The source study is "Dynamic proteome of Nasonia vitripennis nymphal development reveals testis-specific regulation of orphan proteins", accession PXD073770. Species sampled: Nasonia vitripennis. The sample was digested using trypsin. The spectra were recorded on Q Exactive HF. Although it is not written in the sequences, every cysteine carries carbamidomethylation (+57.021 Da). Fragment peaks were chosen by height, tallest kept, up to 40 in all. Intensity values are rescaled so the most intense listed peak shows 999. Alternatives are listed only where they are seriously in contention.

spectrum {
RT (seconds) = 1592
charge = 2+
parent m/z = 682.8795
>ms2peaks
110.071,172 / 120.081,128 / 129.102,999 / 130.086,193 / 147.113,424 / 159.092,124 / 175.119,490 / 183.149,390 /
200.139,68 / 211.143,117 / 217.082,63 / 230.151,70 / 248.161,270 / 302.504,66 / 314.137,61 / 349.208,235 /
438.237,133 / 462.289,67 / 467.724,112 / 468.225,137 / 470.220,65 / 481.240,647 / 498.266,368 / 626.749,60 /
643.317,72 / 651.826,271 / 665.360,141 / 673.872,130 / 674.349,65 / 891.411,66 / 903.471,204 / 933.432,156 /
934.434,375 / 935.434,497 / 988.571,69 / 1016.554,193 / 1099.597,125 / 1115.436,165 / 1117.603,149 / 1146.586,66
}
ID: GGKREDLFITTK, high
Elemental formula: C60H101N17O19 | Calculated mass: 1363.7460 Da | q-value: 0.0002 | Neutral mass: 1363.744 Da | Order taken from the database: G1-D6, L7-F8
Explained peaks: 129.10 (y1-H2O), 147.11 (y1), 248.16 (y2), 349.21 (y3), 903.47 (b8), 1016.55 (b9), 130.09 (y1-NH3), 1117.60 (b10), 673.87 (precursor-H2O++), 120.08 (immonium F), 1099.60 (b10-H2O), 643.32 (b6), 230.15 (y2-H2O), 462.29 (y4)